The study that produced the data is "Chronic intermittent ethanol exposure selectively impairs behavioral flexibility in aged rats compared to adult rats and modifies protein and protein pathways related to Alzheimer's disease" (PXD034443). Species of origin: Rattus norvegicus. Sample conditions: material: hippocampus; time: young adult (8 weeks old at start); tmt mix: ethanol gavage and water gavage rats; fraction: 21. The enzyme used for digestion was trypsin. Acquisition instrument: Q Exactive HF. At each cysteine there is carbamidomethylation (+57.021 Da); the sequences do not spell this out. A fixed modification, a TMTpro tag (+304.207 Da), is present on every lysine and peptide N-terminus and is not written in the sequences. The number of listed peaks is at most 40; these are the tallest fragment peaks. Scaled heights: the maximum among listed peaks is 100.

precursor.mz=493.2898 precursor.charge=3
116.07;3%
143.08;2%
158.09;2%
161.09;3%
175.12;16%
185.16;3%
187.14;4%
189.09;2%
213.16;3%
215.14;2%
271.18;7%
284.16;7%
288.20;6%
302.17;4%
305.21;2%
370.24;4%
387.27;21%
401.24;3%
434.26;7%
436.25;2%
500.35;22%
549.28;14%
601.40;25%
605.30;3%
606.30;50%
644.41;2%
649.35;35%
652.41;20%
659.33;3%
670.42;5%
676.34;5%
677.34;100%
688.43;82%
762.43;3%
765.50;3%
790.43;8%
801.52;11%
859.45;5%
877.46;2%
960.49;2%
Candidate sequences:
* EDGAISTIVLR, secure
Precursor error: +0.2 ppm
Matched intensity: 92%
Bonds covered: 10 of 10
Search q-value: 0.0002
Protein match: T-complex protein 1 subunit theta (Cct8, D4ACB8)
Organism: Rattus norvegicus
Precursor neutral mass: 1476.848 Da
Order not fixed by the main ion series: none
Annotation:
158.09,y(1)-NH3
161.09,internal ST-CO
175.12,y(1)
185.16,internal IV-CO
187.14,internal TI-CO
189.09,internal ST
213.16,internal IV
215.14,internal TI
271.18,y(2)-NH3
284.16,internal IST-H2O
288.20,y(2)
302.17,internal IST
305.21,tag ion
370.24,y(3)-NH3
387.27,y(3)
401.24,internal STIV
434.26,b(1)
500.35,y(4)
549.28,b(2)
601.40,y(5)
606.30,b(3)
649.35,a(4)
659.33,b(4)-H2O
670.42,y(6)-H2O
677.34,b(4)
688.43,y(6)
762.43,a(5)
790.43,b(5)
801.52,y(7)
859.45,b(6)-H2O
877.46,b(6)
960.49,b(7)-H2O